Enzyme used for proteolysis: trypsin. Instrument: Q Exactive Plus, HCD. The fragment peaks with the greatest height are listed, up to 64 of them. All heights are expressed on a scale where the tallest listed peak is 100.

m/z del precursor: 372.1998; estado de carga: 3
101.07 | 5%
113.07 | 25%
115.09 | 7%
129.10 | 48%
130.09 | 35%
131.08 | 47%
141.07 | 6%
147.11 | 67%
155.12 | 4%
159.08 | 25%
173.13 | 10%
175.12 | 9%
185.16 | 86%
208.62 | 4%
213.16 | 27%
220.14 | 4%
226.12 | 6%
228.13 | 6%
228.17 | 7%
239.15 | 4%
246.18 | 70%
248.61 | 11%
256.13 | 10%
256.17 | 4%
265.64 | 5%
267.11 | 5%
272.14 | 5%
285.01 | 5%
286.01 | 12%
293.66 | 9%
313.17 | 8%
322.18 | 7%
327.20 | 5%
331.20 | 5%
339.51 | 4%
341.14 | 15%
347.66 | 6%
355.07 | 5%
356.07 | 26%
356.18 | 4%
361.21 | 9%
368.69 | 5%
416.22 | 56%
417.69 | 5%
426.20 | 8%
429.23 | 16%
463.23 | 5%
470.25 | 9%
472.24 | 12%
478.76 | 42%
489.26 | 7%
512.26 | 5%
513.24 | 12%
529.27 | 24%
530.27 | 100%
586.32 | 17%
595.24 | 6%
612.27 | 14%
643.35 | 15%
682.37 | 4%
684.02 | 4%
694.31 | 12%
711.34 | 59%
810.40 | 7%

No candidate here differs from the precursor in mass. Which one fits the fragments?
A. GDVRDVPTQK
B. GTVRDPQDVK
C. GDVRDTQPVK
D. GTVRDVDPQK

Answer: B (GTVRDPQDVK). Matched ions (b and y): 2 for A, 10 for B, 3 for C and 7 for D.

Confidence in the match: 99%
Labelled peaks: 246.18 = y2, 147.11 = y1, 129.10 = y1-H2O, 131.08 = a2, 478.76 = y8++, 130.09 = y1-NH3, 159.08 = b2, 529.27 = b5, 586.32 = y5, 429.23 = y7++, 341.14 = DPQ internal, 472.24 = y4-NH3, 256.13 = b5-H2O++, 361.21 = y3, 293.66 = y5++, 470.25 = y8-NH3++, 426.20 = b8-H2O++, 489.26 = y4, 228.17 = y2-H2O, 141.07 = b2-H2O, 101.07 = immonium Q, 368.69 = b7-H2O++
Further peaks fit a co-eluting peptide: VINPSGR (2+, m/z 371.71): 175.12 = y1, 213.16 = b2, 327.20 = b3, 416.22 = y4, 530.27 = y5, 643.35 = y6